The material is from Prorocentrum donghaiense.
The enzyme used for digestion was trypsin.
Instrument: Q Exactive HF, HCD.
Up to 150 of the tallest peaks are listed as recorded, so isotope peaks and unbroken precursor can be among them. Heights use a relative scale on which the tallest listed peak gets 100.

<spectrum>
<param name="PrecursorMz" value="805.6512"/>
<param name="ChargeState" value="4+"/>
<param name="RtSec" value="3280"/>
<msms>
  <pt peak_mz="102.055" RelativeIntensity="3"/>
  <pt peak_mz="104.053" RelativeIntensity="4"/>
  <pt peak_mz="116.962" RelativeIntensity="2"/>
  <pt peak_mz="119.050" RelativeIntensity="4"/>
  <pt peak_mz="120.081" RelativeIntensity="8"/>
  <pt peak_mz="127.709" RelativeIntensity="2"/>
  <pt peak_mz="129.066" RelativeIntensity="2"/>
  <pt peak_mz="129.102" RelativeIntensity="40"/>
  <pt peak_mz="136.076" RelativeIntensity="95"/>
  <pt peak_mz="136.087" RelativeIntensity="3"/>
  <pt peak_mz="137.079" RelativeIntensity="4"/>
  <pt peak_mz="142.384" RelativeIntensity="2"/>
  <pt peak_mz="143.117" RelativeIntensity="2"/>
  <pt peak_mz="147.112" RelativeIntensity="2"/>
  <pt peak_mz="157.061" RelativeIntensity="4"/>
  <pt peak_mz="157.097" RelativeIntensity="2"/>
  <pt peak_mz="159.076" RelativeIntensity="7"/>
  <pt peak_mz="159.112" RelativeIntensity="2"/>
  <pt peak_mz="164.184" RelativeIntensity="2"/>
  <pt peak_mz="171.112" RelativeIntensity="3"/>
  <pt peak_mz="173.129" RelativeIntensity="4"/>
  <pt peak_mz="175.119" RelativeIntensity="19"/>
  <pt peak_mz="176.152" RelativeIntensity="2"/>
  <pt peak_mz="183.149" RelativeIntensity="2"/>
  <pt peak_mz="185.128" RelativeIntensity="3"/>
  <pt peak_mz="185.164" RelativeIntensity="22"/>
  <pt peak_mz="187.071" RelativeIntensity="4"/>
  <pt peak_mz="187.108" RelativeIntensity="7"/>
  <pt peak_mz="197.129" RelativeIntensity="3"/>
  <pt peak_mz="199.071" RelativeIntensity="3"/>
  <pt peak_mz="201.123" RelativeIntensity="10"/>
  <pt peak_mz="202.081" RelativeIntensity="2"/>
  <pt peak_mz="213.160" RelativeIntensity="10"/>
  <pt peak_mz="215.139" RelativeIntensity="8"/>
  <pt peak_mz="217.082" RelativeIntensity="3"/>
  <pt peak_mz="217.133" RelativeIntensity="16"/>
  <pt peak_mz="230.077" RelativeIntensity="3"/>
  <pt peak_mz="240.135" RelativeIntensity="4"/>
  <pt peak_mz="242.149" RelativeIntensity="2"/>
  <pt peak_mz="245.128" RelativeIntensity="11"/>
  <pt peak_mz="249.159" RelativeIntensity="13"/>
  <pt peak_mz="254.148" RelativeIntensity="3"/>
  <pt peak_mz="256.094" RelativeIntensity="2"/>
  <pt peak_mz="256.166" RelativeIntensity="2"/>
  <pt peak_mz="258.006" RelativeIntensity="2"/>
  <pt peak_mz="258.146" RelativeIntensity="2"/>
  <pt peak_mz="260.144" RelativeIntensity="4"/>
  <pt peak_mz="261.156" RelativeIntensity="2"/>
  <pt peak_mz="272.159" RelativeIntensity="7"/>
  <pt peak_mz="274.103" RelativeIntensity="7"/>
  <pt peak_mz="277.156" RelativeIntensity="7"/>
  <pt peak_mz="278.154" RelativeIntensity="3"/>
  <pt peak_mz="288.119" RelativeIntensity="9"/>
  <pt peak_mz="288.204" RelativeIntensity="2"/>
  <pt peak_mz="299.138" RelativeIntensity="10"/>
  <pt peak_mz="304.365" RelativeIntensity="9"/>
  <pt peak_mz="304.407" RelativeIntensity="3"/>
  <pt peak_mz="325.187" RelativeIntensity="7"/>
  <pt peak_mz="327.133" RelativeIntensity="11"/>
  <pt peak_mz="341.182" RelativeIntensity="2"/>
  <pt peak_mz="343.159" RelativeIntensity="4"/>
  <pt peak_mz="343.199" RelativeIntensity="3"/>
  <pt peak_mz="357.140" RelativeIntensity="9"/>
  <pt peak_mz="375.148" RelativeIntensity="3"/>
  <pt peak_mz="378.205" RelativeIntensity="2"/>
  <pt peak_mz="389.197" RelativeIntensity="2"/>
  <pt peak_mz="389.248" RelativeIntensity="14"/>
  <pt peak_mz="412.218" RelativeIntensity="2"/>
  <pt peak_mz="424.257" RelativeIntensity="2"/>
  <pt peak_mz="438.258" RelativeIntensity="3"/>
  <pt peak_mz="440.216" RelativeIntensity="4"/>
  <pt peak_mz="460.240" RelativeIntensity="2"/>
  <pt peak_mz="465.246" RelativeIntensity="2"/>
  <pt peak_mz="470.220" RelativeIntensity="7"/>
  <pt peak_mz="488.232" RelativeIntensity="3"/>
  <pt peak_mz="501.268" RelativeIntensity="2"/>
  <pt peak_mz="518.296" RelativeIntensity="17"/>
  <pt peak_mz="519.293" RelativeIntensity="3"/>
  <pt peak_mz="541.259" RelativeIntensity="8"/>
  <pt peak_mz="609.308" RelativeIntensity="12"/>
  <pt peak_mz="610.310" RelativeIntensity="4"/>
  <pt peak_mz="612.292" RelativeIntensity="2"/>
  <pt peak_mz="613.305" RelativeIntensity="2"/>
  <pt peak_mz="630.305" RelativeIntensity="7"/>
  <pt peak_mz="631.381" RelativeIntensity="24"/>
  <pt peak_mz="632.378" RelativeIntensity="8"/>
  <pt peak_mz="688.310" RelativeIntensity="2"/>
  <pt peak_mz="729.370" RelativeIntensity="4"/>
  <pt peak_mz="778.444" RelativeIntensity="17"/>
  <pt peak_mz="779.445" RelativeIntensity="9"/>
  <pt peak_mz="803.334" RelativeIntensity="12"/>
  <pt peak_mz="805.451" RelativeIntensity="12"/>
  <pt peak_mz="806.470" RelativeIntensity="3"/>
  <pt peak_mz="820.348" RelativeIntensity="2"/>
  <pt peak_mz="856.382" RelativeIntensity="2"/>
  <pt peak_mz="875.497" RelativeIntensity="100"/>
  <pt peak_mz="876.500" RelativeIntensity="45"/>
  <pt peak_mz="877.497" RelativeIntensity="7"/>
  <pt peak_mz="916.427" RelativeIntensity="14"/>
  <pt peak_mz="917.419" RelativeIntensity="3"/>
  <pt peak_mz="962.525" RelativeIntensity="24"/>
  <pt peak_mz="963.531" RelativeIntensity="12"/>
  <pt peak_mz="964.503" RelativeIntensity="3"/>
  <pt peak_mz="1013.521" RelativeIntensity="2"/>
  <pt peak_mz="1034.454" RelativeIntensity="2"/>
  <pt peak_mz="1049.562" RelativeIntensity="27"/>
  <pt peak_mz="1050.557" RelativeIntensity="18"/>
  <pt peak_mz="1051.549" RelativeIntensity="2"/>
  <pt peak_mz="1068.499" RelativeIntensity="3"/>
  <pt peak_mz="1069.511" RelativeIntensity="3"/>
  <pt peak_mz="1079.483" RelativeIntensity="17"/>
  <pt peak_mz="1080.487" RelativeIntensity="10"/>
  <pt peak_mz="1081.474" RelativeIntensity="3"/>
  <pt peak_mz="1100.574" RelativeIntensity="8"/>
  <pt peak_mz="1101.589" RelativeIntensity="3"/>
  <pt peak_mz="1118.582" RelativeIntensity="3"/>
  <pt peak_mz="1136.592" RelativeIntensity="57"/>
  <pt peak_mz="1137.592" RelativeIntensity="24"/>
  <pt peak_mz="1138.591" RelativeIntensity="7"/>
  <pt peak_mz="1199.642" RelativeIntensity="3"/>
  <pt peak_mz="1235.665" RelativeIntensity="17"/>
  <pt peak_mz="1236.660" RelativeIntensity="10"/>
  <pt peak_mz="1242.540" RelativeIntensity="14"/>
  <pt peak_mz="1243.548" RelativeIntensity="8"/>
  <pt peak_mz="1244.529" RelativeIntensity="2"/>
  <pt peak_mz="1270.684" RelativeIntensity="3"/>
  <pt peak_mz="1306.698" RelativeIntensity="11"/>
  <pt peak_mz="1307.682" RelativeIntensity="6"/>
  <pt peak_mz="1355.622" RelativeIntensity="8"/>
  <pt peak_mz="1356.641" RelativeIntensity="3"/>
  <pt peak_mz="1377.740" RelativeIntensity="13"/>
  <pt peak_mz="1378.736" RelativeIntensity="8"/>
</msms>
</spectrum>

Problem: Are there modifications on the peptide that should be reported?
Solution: No, nothing to report.

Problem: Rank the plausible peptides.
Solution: MKEGQNDIYYITGESIAAVSSSPFLETLR
How sure: 99%

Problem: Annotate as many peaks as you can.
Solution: 175.119 (y1); 288.204 (y2); 389.248 (y3); 518.296 (y4); 631.381 (y5); 778.444 (y6); 875.497 (y7); 438.258 (y7++); 962.525 (y8); 1049.562 (y9); 1136.592 (y10); 1235.665 (y11); 1306.698 (y12); 1377.740 (y13); 260.144 (b2); 688.310 (b6); 803.334 (b7); 916.427 (b8); 1079.483 (b9); 1242.540 (b10); 1355.622 (b11); 501.268 (y4-NH3); 1118.582 (y10-H2O); 856.382 (b15-H2O++); 143.117 (AV-CO internal); 159.076 (TG internal); 159.112 (VS-CO internal); 171.112 (AV internal); 173.129 (SI-CO internal); 185.128 (IA internal); 187.071 (EG internal); 187.108 (VS internal); 197.129 (IT-H2O internal); 199.071 (ES-H2O internal); 201.123 (SI internal); 202.081 (ND-CO internal); 215.139 (IT internal); 217.082 (ES internal); 217.133 (PF-CO internal); 230.077 (ND internal); 240.135 (KE-H2O internal); 242.149 (AAV internal); 245.128 (PF internal); 249.159 (IY-CO internal); 254.148 (ITG-H2O internal); 256.094 (GES-H2O internal); 256.166 (IAA internal); 258.146 (KE internal); 272.159 (ITG internal); 274.103 (GES internal); 277.156 (IY internal); 288.119 (TGE internal); 299.138 (YY-CO internal); 327.133 (YY internal); 343.159 (NDI internal); 343.199 (SIAA internal); 375.148 (TGES internal); 378.205 (YIT internal); 440.216 (IYY internal); 102.055 (Imm-E); 104.053 (Imm-M); 120.081 (Imm-F); 136.076 (Imm-Y); 137.079 (Imm-Y iso1); 632.378 (y5 iso1); 779.445 (y6 iso1); 876.500 (y7 iso1); 877.497 (y7 iso2); 963.531 (y8 iso1); 1050.557 (y9 iso1); 1080.487 (b9 iso1); 1137.592 (y10 iso1); 1138.591 (y10 iso2); 1236.660 (y11 iso1); 1243.548 (b10 iso1); 1378.736 (y13 iso1)

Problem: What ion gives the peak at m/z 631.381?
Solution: Assignment for m/z 631.381: y5, i.e. the last 5 residues (LETLR), charge 1+.